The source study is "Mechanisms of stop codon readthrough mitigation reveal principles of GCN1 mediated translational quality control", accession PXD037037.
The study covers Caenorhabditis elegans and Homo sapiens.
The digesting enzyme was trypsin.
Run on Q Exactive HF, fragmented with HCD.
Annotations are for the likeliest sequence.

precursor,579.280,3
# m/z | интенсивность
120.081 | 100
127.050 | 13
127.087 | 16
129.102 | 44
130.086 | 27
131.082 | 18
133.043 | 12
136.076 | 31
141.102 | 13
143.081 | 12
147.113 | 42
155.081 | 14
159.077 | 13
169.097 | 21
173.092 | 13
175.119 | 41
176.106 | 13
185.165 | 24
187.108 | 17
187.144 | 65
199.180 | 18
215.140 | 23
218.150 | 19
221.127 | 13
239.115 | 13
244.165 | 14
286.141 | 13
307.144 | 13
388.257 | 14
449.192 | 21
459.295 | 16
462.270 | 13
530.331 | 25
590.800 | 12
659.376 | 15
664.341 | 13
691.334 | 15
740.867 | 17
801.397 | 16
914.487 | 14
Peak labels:
147.11  y1
218.15  y2
388.26  y4
459.30  y5
530.33  y6
659.38  y7
215.14  b2
129.10  y1-H2O
130.09  y1-NH3
187.14  a2
Likeliest peptide: TLMNSADTNEEAAGLAK
How sure: highly likely
Formula: C70H118N20O29S
Calculated mass: 1734.8094 Da
Cleavages seen: 7 of 16
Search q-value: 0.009
Protein's organism: Caenorhabditis elegans
Order not fixed by the main ion series: T1-L2, M3-E10, G14-L15